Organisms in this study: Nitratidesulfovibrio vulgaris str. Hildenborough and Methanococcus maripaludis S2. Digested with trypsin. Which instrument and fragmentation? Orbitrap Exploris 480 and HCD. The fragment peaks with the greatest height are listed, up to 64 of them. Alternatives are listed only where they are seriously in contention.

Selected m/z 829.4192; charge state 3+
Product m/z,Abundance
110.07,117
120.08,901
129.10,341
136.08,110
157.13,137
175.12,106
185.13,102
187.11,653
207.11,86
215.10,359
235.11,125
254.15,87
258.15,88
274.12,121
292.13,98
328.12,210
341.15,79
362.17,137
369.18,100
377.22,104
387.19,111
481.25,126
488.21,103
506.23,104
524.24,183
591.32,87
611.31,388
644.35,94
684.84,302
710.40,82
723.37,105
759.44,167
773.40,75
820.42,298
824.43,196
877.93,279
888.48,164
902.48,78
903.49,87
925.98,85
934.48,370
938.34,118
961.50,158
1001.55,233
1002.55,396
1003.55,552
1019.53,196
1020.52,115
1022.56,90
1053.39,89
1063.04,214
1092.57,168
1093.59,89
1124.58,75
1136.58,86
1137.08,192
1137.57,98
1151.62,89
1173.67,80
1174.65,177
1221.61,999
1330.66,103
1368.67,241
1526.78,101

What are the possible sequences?
DVFSGILDGTLFPYHNATLYSR
Match confidence: confident
Could also be: none in contention

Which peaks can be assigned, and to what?
110.07  Imm-H
120.08  Imm-F
136.08  Imm-Y
175.12  y1
187.11  a2
207.11  int(FS-CO)
215.10  b2
235.11  int(FS)
258.15  int(SGI)
274.12  int(FSG-H2O)
292.13  int(FSG)
362.17  b3
481.25  y8 2+
488.21  b5-H2O
506.23  b5
611.31  y10 2+
684.84  y11 2+
820.42  y14 2+
824.43  y7
877.93  y15 2+
934.48  y16 2+
961.50  y8
1019.53  y18 2+
1063.04  y19 2+
1136.58  y20 2+
1137.08  y20 2+ isotope
1221.61  y10
1368.67  y11

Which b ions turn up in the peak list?
b2, b3 and b5.

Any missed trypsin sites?
It has none.